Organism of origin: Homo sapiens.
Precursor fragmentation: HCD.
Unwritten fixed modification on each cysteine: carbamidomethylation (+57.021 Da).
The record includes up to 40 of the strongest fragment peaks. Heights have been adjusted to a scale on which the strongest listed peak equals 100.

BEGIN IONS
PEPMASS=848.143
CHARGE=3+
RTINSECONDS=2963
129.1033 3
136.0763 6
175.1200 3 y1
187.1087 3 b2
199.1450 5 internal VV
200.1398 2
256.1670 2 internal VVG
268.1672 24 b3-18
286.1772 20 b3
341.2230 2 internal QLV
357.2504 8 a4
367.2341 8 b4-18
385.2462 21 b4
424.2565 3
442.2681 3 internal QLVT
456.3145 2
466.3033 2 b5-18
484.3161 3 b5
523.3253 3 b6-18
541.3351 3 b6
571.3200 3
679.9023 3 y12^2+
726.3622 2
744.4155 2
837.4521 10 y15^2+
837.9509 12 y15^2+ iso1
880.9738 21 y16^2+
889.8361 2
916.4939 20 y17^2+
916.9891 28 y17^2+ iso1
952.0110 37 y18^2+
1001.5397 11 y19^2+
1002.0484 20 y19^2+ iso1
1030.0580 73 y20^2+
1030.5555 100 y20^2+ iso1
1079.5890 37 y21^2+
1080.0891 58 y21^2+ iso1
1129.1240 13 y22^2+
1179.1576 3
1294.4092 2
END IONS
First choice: VSVVVGVAASGEEIATRPFQLVTGR
Certainty: confident, 99%
Molecular formula: C112H188N32O35
Theoretical neutral mass: 2541.3915 Da
Explained intensity: 95%
Cleavages seen: 11 of 24
Species: Homo sapiens
Precursor neutral mass: 2541.407 Da
Order not fixed by the main ion series: V1-S2, G11-E13, I14-G24